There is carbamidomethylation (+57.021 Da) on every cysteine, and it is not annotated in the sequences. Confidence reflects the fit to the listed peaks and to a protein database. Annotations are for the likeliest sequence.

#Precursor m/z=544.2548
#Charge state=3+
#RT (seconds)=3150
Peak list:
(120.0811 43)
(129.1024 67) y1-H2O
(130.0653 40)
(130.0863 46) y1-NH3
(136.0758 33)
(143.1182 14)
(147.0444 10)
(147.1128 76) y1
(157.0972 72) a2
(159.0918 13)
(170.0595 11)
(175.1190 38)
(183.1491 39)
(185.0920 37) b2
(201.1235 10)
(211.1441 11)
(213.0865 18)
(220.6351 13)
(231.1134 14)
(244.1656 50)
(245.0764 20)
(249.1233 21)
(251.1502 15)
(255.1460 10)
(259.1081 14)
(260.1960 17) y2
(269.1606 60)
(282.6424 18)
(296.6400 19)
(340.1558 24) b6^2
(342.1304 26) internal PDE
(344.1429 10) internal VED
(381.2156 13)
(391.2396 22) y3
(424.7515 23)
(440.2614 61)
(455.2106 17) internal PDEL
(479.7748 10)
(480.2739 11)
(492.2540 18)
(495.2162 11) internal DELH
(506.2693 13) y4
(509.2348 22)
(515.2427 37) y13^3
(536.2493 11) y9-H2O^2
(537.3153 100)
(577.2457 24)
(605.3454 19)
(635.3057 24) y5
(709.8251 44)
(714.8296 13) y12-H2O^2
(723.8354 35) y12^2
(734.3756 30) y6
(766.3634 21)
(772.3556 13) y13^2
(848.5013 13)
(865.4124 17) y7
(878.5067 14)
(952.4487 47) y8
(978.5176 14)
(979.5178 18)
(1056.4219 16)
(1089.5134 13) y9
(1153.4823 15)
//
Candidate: SPDELHSMVEDMIK
Confidence: very high
Precursor mass error: +2.9 ppm; Share of listed intensity explained: 40%; Cleavages seen: 11 of 13; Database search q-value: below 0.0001; Protein match: CspB (csp, Q0RB22); Taxon: Frankia alni; Precursor neutral mass: 1629.743 Da; Order not shown by the fragments: D3-L5

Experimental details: Species sampled: Frankia alni ACN14a. Conditions of this sample: strain: ACN14a. Proteins were proteolysed with trypsin. Mass spectrometer used: Q Exactive.